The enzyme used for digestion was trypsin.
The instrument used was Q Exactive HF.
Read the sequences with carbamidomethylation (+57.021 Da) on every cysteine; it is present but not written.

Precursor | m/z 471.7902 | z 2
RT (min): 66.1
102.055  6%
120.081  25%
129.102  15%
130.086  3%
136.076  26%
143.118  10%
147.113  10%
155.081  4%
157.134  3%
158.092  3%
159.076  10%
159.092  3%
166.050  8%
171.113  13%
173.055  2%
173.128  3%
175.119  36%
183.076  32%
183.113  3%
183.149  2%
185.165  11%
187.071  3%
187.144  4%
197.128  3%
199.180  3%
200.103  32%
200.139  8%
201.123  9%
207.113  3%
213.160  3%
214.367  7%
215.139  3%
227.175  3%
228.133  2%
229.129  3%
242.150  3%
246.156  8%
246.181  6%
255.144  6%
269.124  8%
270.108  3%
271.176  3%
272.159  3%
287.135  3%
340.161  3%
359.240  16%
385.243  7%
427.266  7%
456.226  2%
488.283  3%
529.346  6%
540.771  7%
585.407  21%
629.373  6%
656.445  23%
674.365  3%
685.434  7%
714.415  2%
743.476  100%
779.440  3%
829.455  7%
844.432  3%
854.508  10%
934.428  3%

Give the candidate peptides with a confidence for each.
AQSALLLAR (confidence 0.99)

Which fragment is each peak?
743.476,y7+
175.119,y1+
183.076,b2-NH3+
200.103,b2+
656.445,y6+
585.407,y5+
359.240,y3+
854.508,y8-NH3+
159.076,internal SA
269.124,b3-H2O+
246.156,y2+
385.243,internal SALL
427.266,y8-H2O++
287.135,b3+
158.092,y1-NH3+
270.108,b3-NH3+
272.159,internal SAL
199.180,internal LL-CO
227.175,internal LL
340.161,b4-H2O+
229.129,y2-NH3+

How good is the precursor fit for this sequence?
From the calculated m/z, 471.7902, an error of 0.0 ppm follows.

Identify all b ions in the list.
b2 and b3.

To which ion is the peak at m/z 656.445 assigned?
Ion y6+ is the peak at m/z 656.445: the last 6 residues (ALLLAR), charge 1+.